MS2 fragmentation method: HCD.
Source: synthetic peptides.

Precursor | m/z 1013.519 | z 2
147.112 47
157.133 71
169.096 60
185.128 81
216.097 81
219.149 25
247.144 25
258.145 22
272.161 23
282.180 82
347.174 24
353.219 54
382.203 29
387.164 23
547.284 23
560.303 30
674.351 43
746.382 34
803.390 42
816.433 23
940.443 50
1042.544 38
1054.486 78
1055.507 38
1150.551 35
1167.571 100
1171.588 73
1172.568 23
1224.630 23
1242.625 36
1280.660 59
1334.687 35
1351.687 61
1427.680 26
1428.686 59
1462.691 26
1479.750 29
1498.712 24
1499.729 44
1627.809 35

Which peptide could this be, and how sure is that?
ALSQFQAILNHENGNLEK
Match confidence: confident, 99%
Runners-up: n/a

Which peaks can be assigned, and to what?
147.112: y1, 560.303: y5, 674.351: y6, 803.390: y7, 940.443: y8, 1054.486: y9, 1167.571: y10, 1280.660: y11, 1351.687: y12, 1479.750: y13, 185.128: b2, 272.161: b3, 547.284: b5, 746.382: b7, 258.145: y2-H2O, 1150.551: y10-NH3, 382.203: b4-H2O, 1334.687: b12-H2O, 157.133: a2, 216.097: int. SQ

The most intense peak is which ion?
m/z 1167.571 represents y10, namely the last 10 residues (LNHENGNLEK), charge 1+.

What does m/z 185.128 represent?
It is b2 at m/z 185.128: the first 2 residues (AL), charge 1+.

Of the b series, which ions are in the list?
b2, b3, b5 and b7.